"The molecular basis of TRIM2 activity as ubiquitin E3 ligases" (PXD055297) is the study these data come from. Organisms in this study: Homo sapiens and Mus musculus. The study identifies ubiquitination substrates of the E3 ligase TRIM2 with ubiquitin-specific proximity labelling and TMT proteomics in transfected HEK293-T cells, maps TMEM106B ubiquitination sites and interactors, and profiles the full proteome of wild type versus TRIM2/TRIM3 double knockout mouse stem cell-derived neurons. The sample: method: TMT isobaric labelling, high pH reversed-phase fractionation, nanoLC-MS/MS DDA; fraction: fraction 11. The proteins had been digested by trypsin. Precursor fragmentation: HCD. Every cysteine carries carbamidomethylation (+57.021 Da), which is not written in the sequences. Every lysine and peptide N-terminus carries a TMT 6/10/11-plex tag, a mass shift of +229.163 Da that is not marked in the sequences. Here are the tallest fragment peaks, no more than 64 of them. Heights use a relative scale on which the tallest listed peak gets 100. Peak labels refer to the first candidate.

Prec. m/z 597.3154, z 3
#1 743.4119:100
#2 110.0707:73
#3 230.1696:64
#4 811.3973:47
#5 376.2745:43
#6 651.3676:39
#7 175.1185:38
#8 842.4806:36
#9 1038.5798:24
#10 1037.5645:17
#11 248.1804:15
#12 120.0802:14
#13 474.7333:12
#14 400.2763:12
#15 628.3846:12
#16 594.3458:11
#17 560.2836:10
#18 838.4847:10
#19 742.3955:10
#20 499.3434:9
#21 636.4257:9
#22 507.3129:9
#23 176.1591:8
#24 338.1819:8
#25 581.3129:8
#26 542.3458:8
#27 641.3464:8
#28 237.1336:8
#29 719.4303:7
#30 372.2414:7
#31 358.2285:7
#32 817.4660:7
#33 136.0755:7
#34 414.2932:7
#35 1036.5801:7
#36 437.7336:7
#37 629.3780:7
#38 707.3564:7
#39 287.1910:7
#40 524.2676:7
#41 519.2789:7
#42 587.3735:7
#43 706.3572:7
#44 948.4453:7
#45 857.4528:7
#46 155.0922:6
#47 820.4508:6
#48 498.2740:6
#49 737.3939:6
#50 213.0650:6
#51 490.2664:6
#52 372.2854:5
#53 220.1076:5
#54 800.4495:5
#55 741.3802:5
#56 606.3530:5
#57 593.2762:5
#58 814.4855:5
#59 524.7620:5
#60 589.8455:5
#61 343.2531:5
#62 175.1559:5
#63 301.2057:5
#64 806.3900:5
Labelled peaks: 376.2745 (y1) | 507.3129 (y2) | 594.3458 (y3) | 651.3676 (y4) | 811.3973 (y5) | 474.7333 (y6²⁺) | 524.2676 (y7²⁺) | 287.1910 (b1) | 400.2763 (b2) | 499.3434 (b3) | 628.3846 (b4) | 743.4119 (b5) | 842.4806 (b6) | 814.4855 (a6) | 237.1336 (VH internal) | 110.0707 (immonium H) | 230.1696 (cleaved tag)
Peptide matches:
- GIVEDVHCGSMK (99%)
Chemical formula: C70[13C]8H130N18[15N]2O23S2 | Mass error: -1.4 ppm | Bonds covered: 11 of 11 | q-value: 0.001 | Protein: SWI/SNF-related matrix-associated actin-dependent regulator of chromatin subfamily A member 2 (Smarca2, Q6DIC0) | Order taken from the database: none